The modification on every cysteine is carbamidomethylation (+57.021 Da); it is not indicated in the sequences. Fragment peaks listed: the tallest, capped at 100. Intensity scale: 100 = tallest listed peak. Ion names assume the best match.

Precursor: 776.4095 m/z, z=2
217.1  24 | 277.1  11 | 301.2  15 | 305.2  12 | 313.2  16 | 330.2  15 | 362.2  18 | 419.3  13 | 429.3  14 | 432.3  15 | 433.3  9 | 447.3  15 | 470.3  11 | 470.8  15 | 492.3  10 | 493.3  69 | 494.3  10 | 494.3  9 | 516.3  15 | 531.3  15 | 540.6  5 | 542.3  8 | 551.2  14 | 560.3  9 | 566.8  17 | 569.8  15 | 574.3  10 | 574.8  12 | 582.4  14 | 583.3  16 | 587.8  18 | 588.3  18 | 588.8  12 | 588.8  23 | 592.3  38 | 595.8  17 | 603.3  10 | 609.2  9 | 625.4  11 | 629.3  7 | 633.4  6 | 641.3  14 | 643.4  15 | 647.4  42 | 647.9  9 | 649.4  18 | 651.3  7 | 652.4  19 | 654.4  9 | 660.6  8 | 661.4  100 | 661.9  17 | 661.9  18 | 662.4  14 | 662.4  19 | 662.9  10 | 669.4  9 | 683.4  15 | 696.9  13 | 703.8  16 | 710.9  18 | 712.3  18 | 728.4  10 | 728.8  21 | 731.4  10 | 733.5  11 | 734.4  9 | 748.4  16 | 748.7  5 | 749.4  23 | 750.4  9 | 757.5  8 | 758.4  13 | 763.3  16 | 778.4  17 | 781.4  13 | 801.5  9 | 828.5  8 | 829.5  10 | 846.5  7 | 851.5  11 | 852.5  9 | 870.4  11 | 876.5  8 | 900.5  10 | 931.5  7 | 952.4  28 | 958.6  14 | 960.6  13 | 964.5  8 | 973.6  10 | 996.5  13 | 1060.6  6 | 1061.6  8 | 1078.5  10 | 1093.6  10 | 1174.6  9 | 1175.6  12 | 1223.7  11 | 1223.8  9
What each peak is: 492.3 is y4, 960.6 is y8, 217.1 is b2, 330.2 is b3, 493.3 is b4, 592.3 is b5, 748.4 is b6, 973.6 is b8, 1060.6 is b9, 1174.6 is b10, 661.4 is b11++, 574.3 is b5-H2O, 731.4 is b6-NH3, 828.5 is b7-NH3, 494.3 is b4 isotope
Peptide matches: {"DTLYVRPQSNFVI": "secure"}
Mods: none | Elemental formula: C71H110N18O21 | Theoretical neutral mass: 1550.8093 Da | Precursor error: -3.1 ppm | Explained intensity: 24% | Bonds covered: 9 of 12 | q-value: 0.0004 | Species: Saccharomyces cerevisiae | Precursor neutral mass: 1550.804 Da | Peptide ends: one end was not made by the enzyme

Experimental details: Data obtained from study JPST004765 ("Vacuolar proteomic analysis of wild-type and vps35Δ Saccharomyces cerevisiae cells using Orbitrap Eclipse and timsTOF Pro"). The biological material was derived from Saccharomyces cerevisiae. Sample conditions: strain: BY4741; material: isolated vacuoles; genotype: wild type; time: stationary phase. Peptides were generated by digestion with trypsin. Fragment masses are of low resolution, good to about 0.5 m/z.